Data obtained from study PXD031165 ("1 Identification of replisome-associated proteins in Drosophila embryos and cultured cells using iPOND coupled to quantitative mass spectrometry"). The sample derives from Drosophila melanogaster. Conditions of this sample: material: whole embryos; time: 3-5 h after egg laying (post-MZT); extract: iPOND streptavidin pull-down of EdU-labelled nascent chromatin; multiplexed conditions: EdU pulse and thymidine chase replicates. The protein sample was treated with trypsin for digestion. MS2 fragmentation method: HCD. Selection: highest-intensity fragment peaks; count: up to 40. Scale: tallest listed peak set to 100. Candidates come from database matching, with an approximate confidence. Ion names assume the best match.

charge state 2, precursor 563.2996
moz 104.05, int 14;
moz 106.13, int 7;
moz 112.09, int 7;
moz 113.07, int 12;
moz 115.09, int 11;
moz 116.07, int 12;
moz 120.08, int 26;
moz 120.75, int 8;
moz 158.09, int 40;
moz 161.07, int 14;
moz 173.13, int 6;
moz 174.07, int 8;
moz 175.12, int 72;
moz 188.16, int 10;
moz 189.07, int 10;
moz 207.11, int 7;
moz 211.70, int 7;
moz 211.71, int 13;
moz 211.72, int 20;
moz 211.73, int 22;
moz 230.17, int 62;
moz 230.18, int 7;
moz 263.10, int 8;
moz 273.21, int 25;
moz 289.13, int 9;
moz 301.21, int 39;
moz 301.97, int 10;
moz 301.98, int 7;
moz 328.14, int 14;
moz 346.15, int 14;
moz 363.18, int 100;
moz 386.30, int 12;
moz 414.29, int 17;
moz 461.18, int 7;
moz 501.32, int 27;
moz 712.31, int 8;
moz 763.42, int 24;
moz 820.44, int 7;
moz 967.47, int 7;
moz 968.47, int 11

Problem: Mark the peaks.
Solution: 175.12 is y1 | 363.18 is y3 | 712.31 is y6 | 301.21 is b1 | 414.29 is b2 | 501.32 is b3 | 763.42 is b5 | 820.44 is b6 | 158.09 is y1-NH3 | 289.13 is y2-NH3 | 346.15 is y3-NH3 | 461.18 is y4-NH3 | 273.21 is a1 | 386.30 is a2 | 161.07 is internal-GM-CO | 189.07 is internal-GM | 263.10 is internal-FD | 104.05 is Imm-M | 112.09 is Imm-R-NH3 | 120.08 is Imm-F | 230.17 is intact tag

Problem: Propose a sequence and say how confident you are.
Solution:
- (tmt)-AISFDGMR (confidence 0.99)

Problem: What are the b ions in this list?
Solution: b1, b2, b3, b5 and b6.

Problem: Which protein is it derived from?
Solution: 5'-3' exoribonuclease 2 homolog (Rat1, Q9VM71), residues 689 to 696.

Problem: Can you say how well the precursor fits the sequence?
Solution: The mass error is -0.4 ppm, as the calculated m/z is 563.2998.